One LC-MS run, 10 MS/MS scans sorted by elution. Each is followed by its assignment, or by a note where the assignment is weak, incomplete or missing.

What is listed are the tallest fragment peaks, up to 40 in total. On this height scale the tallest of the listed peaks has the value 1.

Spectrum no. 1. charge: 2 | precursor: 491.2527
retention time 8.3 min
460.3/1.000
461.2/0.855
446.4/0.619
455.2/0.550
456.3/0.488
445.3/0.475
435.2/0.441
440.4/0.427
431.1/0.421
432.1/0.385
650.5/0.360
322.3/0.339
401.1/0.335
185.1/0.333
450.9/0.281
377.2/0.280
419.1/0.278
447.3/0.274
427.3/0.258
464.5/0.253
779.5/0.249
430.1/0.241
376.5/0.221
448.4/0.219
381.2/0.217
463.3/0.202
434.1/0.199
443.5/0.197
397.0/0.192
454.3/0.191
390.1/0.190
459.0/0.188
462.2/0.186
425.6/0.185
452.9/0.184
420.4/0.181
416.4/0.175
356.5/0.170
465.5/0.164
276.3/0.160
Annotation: 435.2 [y3] | 650.5 [y5] | 322.3 [y2] | 401.1 [b4-H2O] | 185.1 [y1] | 419.1 [b4] | 779.5 [y6]
Suggested sequence: TTESQLHR(+10.01)
Probability: 99%

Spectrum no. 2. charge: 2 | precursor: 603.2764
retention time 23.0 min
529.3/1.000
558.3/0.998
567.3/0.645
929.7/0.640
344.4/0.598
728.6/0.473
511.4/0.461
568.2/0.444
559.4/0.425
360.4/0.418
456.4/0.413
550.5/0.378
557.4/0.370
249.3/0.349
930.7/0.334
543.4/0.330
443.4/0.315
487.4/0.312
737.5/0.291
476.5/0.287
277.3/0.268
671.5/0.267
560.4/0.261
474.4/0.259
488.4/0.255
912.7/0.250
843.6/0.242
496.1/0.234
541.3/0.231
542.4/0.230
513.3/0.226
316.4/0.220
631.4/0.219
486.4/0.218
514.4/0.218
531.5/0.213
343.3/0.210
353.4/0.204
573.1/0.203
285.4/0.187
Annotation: 558.3 [y5] | 929.7 [y9] | 728.6 [y7] | 559.4 [y5 isotope] | 249.3 [a2] | 930.7 [y9 isotope] | 443.4 [y4] | 277.3 [b2] | 671.5 [y6] | 912.7 [y9-NH3] | 541.3 [y5-NH3] | 631.4 [b6-NH3]
Suggested sequence: FESNGIDGNSR(+10.01)
Probability: 99%

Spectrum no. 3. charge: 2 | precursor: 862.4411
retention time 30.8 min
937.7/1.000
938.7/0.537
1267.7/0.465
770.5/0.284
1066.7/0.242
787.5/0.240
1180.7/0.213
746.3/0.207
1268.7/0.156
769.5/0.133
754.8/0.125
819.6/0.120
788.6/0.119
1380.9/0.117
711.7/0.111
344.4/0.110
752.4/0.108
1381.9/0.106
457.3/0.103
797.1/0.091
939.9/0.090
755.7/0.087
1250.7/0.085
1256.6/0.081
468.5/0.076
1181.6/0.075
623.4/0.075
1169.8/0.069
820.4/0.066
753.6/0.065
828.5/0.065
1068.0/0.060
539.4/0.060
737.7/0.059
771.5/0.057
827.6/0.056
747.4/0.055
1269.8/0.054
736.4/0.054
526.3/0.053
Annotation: 937.7 [y9] | 938.7 [y9 isotope] | 1267.7 [y12] | 770.5 [b7-NH3] | 1066.7 [y10] | 787.5 [b7] | 1180.7 [y11] | 1268.7 [y12 isotope] | 769.5 [b7-H2O] | 788.6 [b7 isotope] | 1380.9 [y13] | 711.7 [y7] | 344.4 [b3] | 1381.9 [y13 isotope] | 457.3 [b4] | 1250.7 [y12-NH3] | 1256.6 [b12] | 468.5 [y4] | 1181.6 [y11 isotope] | 539.4 [y5] | 771.5 [b7-NH3 isotope] | 526.3 [b5-H2O]
Suggested sequence: NTQLSNEPETAATTIK(+6.02)
Probability: 99%

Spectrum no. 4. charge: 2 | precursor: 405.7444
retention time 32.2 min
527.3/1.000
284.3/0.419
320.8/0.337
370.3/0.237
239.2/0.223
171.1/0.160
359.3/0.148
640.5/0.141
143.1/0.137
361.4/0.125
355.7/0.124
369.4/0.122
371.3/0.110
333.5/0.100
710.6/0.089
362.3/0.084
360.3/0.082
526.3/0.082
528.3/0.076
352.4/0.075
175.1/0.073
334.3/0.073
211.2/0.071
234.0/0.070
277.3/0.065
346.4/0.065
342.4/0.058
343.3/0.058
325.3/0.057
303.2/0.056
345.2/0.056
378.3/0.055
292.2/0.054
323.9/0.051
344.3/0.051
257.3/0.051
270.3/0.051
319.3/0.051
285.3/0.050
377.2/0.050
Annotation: 527.3 [y4] | 284.3 [b3] | 320.8 [y5²⁺] | 171.1 [b2] | 640.5 [y5] | 143.1 [a2] | 526.3 [b5-H2O] | 528.3 [y4 isotope]
Suggested sequence: GLIPYNK(+6.02)
Probability: 95%

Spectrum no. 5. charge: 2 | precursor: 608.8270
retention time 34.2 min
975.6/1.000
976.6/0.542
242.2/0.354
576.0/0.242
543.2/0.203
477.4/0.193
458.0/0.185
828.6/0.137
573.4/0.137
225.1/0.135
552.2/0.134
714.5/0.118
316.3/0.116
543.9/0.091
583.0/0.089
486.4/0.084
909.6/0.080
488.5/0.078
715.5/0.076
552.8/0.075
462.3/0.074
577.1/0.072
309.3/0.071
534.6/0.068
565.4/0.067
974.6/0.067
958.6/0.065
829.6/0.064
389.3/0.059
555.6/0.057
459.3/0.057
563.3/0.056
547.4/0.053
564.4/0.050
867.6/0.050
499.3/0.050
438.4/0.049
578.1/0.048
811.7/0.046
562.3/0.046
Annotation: 975.6 [y8] | 976.6 [y8 isotope] | 242.2 [b2] | 828.6 [y7] | 225.1 [b2-NH3] | 714.5 [y6] | 316.3 [y2] | 486.4 [y4 or b4-NH3] | 488.5 [y8²⁺] | 958.6 [y8-NH3] | 829.6 [y7 isotope] | 389.3 [b3]
Suggested sequence: IQFNNNGIYK(+6.02)
Probability: 99%

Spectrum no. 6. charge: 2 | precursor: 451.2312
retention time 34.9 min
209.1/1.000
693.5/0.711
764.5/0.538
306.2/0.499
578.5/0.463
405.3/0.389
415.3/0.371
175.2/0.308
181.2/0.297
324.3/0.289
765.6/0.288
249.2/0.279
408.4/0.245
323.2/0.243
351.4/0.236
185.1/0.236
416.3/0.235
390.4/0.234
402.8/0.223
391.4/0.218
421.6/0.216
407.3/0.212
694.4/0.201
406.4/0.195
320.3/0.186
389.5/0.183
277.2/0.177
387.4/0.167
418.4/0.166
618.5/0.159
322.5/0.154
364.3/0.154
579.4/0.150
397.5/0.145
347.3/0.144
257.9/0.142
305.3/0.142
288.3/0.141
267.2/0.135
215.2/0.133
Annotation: 209.1 [b2] | 693.5 [y5] | 764.5 [y6] | 306.2 [b3-H2O] | 578.5 [y4] | 181.2 [a2] | 324.3 [b3] | 765.6 [y6 isotope] | 185.1 [y1] | 694.4 [y5 isotope] | 618.5 [b5] | 579.4 [y4 isotope] | 347.3 [y5²⁺] | 267.2 [y2-NH3]
Suggested sequence: HADFFVR(+10.01)
Probability: 99%

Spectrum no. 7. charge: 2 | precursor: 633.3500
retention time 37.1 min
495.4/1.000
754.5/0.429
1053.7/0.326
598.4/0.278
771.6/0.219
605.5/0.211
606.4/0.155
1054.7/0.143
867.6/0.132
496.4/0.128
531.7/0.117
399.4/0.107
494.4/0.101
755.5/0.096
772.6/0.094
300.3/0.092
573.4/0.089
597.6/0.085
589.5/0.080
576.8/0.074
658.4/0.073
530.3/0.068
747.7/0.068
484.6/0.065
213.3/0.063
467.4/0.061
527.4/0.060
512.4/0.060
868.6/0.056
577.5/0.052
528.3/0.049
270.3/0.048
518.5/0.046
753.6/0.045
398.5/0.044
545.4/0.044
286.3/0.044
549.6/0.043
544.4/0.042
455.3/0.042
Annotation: 495.4 [y5] | 754.5 [y7] | 1053.7 [y10] | 771.6 [b7] | 605.5 [y6-H2O] | 1054.7 [y10 isotope] | 867.6 [y8] | 496.4 [y5 isotope] | 399.4 [b4] | 494.4 [b5-H2O] | 755.5 [y7 isotope] | 772.6 [b7 isotope] | 484.6 [a5] | 213.3 [b2] | 527.4 [y10²⁺] | 512.4 [b5] | 868.6 [b8] | 270.3 [b3] | 518.5 [y10-H2O²⁺] | 753.6 [b7-H2O] | 398.5 [y4]
Suggested sequence: IVGELMQPGGVR(+10.01)
Probability: 99%

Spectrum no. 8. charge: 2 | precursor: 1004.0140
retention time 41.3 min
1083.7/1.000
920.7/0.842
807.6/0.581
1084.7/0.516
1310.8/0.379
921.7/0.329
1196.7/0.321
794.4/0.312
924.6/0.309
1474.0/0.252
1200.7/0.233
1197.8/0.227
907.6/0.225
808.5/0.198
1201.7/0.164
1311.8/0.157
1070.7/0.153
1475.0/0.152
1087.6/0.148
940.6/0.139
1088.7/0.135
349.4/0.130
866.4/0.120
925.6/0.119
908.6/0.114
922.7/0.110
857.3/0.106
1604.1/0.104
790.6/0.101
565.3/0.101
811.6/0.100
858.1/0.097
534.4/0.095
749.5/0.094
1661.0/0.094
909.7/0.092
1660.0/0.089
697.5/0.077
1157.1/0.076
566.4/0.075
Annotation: 1083.7 [y9] | 920.7 [y8] | 807.6 [y7] | 1084.7 [y9 isotope] | 1310.8 [y11] | 921.7 [y8 isotope] | 1196.7 [y10] | 794.4 [b6-NH3] | 924.6 [b7] | 1474.0 [y12] | 1200.7 [b9] | 1197.8 [y10 isotope] | 907.6 [b7-NH3] | 808.5 [y7 isotope] | 1201.7 [b9 isotope] | 1311.8 [y11 isotope] | 1475.0 [y12 isotope] | 1087.6 [b8] | 349.4 [y3] | 866.4 [y14²⁺] | 925.6 [b7 isotope] | 908.6 [b7-NH3 isotope] | 790.6 [y7-NH3] | 565.3 [y5] | 811.6 [b6] | 534.4 [b4] | 697.5 [b5]
Suggested sequence: YIQEYNLYINQSEPVK(+6.02)
Probability: 99%

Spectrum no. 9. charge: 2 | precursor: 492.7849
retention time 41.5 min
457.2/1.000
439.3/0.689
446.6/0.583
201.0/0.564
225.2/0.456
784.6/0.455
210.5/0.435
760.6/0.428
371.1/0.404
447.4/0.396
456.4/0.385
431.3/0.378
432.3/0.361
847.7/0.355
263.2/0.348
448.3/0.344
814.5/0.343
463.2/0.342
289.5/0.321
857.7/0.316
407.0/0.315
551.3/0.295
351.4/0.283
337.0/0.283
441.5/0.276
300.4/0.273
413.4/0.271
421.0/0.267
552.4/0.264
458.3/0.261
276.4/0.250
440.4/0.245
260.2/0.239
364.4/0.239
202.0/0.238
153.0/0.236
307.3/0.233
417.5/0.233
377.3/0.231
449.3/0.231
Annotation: 225.2 [b2] | 760.6 [y6] | 847.7 [y7] | 300.4 [y2] | 153.0 [y1] | 307.3 [y5²⁺]
Suggested sequence: HSFIVTFK(+6.02)
Probability: 70%
Also possible: anything else (30%)

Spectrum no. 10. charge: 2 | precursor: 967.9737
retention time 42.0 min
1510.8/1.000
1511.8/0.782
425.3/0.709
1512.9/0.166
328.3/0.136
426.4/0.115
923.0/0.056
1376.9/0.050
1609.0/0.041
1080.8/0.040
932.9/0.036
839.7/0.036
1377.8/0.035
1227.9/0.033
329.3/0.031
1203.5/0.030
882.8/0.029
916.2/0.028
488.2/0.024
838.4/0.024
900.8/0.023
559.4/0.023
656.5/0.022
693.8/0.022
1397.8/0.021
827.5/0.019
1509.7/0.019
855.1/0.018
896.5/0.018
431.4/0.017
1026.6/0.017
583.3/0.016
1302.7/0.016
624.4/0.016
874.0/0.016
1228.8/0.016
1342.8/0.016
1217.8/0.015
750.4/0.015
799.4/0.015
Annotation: 1510.8 [b14] | 1511.8 [b14 isotope] | 425.3 [y4] | 328.3 [y3] | 426.4 [y4 isotope] | 1376.9 [y13] | 932.9 [y17²⁺] | 1377.8 [y13 isotope] | 559.4 [b5] | 656.5 [b6] | 1397.8 [b13] | 1026.6 [b10]
Suggested sequence: APDFKPPSADEELIPPPD
Probability: 90%

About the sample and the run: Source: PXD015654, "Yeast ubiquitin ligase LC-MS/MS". Taxonomy: Saccharomyces cerevisiae. Sample details: material: cells; medium: synthetic complete medium (SILAC light/heavy); time: early logarithmic phase. Cleaved with trypsin. Mass spectrometer: LTQ Orbitrap Velos. Fragmentation method: CID. Expect fragment mass errors of up to 0.5 m/z.